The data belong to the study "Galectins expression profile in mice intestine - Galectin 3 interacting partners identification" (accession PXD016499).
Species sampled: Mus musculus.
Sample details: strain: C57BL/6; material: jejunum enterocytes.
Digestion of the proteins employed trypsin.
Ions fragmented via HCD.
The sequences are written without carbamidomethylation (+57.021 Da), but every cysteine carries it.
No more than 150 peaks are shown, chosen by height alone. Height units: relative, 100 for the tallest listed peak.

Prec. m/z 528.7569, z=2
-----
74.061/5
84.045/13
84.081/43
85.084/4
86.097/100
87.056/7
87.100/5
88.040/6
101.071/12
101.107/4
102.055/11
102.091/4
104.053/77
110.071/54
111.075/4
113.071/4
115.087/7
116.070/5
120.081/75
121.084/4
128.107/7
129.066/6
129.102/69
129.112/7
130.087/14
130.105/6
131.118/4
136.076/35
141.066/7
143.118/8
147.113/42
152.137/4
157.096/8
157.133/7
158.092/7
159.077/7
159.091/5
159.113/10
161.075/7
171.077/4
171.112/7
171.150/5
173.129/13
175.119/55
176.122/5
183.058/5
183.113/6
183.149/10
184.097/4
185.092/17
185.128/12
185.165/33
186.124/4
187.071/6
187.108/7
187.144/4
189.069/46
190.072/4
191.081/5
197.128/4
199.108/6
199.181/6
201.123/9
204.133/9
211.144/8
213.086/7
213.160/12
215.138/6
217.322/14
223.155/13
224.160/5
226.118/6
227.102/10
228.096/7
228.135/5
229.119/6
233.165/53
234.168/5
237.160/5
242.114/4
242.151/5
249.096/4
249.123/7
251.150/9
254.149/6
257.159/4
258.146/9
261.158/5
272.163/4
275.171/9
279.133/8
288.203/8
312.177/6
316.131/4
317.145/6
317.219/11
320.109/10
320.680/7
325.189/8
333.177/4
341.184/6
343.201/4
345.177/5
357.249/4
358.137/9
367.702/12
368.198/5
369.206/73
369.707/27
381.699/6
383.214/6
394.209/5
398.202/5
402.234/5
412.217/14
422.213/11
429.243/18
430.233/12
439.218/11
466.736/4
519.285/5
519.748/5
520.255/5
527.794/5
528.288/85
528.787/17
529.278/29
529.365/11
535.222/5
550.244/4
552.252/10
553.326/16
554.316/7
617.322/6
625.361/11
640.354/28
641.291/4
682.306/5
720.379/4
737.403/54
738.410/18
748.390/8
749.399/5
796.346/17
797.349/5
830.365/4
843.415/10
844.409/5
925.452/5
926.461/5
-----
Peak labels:
ion	m/z
y1	175.119
y2	312.177
y3	383.214
y6	640.354
y6^2	320.680
y7	737.403
y7^2	369.206
b2	189.069
b3	320.109
y1-NH3	158.092
y7-NH3	720.379
a2	161.075
precursor-H2O^2	519.748
int PSG	242.114
int GLA	242.151
int SGL	258.146
int MPS	316.131
imm. L/I	86.097
imm. M	104.053
imm. H	110.071
imm. R	129.112
imm. L/I+i	87.100
imm. H+i	111.075
y1+i	176.122
b2+i	190.072
y7^2+i	369.707
y7+i	738.410
Suggested sequence: MGMPSGLAHR (high, 99%)
Modifications: none
Formula: C43H73N15O12S2
Monoisotopic mass: 1055.5005 Da
Precursor mass error: -1.1 ppm
Share of listed intensity explained: 33%
Bond coverage: 6 of 9
Source protein: Pyrroline-5-carboxylate reductase 3 (Pycr3, Q9DCC4)
Residues: 198-207
Neutral mass: 1055.499 Da